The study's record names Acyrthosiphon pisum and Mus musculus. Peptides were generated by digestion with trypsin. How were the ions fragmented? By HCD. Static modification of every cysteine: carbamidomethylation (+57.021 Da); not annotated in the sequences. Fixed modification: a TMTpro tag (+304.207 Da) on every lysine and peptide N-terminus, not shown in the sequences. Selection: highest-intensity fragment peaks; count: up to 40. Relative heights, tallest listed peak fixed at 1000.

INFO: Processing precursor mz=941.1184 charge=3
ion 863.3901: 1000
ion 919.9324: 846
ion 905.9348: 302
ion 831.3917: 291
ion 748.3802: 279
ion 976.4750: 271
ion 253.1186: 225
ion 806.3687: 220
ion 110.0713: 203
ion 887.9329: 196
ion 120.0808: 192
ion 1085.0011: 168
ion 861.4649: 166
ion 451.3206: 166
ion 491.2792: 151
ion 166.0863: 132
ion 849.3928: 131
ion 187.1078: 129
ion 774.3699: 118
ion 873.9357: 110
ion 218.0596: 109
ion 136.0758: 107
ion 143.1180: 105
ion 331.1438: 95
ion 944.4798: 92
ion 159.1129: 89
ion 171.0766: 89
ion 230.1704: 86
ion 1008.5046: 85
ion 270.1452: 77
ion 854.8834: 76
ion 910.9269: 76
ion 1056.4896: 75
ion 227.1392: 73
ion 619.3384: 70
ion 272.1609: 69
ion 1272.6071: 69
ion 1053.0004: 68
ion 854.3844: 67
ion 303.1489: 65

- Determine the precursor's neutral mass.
  The calculation (m/z − 1.00728) × 3 returns 2820.333 Da.

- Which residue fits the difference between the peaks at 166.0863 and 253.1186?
  The gap equals 87.0323 and corresponds to serine (S), which has a residue mass of 87.0320.

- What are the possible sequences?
  ADQELM(+15.99)TYSHDNIICGITSVSF
Assignment confidence: confident

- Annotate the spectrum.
  110.0713 imm. H, 120.0808 imm. F, 136.0758 imm. Y, 159.1129 SV-CO internal, 166.0863 y1, 187.1078 SV internal, 218.0596 CG internal, 253.1186 y2, 272.1609 GIT internal, 331.1438 ICG internal, 491.2792 b2, 619.3384 b3, 748.3802 b4, 806.3687 b11++, 854.3844 b12-H2O++, 854.8834 b12-NH3++, 861.4649 b5, 863.3901 b12++, 910.9269 b13-H2O++, 919.9324 b13++, 976.4750 b14++, 1008.5046 b6, 1056.4896 b15++, 1085.0011 b16++, 1272.6071 b8

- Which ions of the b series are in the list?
  b2, b3, b4, b5, b6, b8, b11, b12, b13, b14, b15 and b16.

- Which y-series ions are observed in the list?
  y1 and y2.

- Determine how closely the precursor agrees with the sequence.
  The deviation from the calculated m/z of 941.1163 is +2.2 ppm.

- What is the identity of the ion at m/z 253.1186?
  m/z 253.1186 is y2: the last 2 residues (SF), charge 1+.